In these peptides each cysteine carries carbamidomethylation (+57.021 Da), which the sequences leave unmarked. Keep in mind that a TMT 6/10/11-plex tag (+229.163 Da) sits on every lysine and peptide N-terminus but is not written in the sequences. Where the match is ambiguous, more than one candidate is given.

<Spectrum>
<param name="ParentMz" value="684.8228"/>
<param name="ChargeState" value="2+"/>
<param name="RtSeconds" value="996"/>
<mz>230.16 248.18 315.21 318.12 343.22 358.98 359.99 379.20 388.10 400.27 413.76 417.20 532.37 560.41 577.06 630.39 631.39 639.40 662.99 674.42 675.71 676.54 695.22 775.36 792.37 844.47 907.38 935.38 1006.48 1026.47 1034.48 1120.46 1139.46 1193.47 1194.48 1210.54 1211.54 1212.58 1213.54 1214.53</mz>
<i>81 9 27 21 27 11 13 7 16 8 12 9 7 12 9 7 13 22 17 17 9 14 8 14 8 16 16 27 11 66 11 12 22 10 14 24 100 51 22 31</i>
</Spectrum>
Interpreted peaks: 315.21 is a1+, 318.12 is y2-NH3+, 343.22 is b1+, 400.27 is b2+, 417.20 is y3-NH3+, 532.37 is a3+, 560.41 is b3+, 674.42 is b4+, 675.71 is prec-H2O++, 695.22 is y5+, 775.36 is b5+, 792.37 is y6-NH3+, 907.38 is a6+, 935.38 is b6+, 1006.48 is a7+, 1026.47 is y8+, 1034.48 is b7+, 1194.48 is b8+
Proposed peptides:
1. IGCNTCVCR (high)
Molecular formula: C50[13C]4H94N17[15N]O17S3
Mass error: -0.0 ppm
Cleavages seen: 8 of 8
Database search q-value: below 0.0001
Source protein: von Willebrand factor (Vwf, Q8CIZ8)
Location: 844-852
Precursor neutral mass: 1367.631 Da
Stretches of unproven order: none

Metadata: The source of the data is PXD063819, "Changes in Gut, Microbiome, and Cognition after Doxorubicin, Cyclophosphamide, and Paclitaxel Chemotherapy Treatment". The sample derives from Mus musculus. The protein sample was treated with trypsin for digestion. Acquisition instrument: Orbitrap Eclipse. Fragment masses are of low resolution, good to about 0.5 m/z.